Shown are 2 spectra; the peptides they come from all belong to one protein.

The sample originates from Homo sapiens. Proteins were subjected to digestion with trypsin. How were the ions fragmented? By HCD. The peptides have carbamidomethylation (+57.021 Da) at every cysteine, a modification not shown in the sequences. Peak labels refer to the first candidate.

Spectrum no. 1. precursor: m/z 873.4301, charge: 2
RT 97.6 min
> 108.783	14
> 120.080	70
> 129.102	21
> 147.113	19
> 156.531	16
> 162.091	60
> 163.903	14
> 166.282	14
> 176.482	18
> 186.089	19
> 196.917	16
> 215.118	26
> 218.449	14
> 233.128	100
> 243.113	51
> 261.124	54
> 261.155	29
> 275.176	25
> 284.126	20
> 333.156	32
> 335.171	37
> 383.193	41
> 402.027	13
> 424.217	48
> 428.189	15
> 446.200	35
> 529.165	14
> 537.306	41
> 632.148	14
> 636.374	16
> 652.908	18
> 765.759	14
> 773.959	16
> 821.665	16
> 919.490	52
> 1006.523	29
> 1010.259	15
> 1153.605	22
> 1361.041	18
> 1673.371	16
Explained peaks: y1 +K = 147.113, y2 +N = 261.155, y3 +Y = 424.217, y4 +I = 537.306, y5 +V = 636.374, y8 +PGE = 919.490, y9 +S = 1006.523, y10 +F = 1153.605, b2 +(+42.01)-AF = 261.124, b4 +GQ = 446.200, y1-H2O = 129.102, b2-H2O = 243.113, b4-H2O = 428.189, a2 = 233.128, internal-GQ = 186.089, internal-PGE = 284.126, internal-FGQ = 333.156, internal-PGEV = 383.193, F immonium = 120.080
Peptide call: (+42.01)-AFGQFFSPGEVIYNK (99%)

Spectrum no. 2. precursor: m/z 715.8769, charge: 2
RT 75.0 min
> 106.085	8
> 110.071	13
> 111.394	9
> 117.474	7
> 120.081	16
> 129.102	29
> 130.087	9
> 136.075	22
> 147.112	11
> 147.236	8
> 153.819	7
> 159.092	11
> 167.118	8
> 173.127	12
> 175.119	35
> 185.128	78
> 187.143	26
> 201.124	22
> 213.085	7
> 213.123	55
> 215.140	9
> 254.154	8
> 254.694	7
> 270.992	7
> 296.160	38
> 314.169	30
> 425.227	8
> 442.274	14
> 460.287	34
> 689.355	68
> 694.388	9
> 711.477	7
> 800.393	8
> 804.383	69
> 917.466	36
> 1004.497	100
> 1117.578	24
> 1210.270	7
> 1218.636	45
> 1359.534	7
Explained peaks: y1 +R = 175.119, y4 +TAI = 460.287, y7 +GGD = 689.355, y8 +D = 804.383, y9 +L = 917.466, y10 +S = 1004.497, y11 +L = 1117.578, y12 +T = 1218.636, b2 +(+42.01)-AV = 213.123, b3 +T = 314.169, y4-H2O = 442.274, b3-H2O = 296.160, a2 = 185.128, internal-VT-CO = 173.127, internal-TL-CO = 187.143, internal-VT = 201.124, internal-TL = 215.140
Peptide call: (+42.01)-AVTLSLDGGDTAIR (99%)

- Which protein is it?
  Mucin-5B (MUC5B, Q9HC84).